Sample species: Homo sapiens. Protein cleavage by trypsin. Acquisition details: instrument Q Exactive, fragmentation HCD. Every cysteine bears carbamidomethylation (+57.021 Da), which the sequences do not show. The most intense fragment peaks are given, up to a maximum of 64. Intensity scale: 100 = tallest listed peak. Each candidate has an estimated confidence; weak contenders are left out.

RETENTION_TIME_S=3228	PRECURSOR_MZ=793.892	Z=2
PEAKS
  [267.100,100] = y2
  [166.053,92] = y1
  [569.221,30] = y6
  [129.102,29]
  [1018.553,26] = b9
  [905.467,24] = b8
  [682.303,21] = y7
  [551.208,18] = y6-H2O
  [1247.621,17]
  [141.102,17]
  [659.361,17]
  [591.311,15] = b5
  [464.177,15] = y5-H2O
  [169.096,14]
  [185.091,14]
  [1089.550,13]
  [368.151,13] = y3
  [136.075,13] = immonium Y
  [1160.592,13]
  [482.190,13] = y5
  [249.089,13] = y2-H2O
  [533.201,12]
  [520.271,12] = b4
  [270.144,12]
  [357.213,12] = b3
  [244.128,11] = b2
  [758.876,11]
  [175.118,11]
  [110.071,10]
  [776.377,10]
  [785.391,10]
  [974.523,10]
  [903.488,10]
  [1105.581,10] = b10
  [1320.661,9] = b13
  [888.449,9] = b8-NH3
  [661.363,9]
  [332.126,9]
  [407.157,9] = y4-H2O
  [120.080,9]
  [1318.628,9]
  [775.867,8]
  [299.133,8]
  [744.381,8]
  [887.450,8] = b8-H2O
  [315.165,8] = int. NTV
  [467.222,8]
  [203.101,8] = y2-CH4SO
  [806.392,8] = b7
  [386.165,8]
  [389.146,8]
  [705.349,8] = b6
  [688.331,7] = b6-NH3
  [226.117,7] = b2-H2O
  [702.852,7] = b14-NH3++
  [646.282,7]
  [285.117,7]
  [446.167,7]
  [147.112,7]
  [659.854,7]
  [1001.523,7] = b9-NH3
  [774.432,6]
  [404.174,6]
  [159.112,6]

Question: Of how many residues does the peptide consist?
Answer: Peptide length = 15 residues.

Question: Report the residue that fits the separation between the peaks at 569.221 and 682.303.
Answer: The difference is 113.082, which corresponds to leucine or isoleucine (L/I), residue mass 113.084.

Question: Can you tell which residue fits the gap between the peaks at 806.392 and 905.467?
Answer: With a residue mass of 99.068, valine (V) matches the gap of 99.075.

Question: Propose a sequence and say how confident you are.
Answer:
1. KDLYANTVLSGGTTM(+15.99), probability 0.99

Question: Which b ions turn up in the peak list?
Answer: b2, b3, b4, b5, b6, b7, b8, b9, b10 and b13.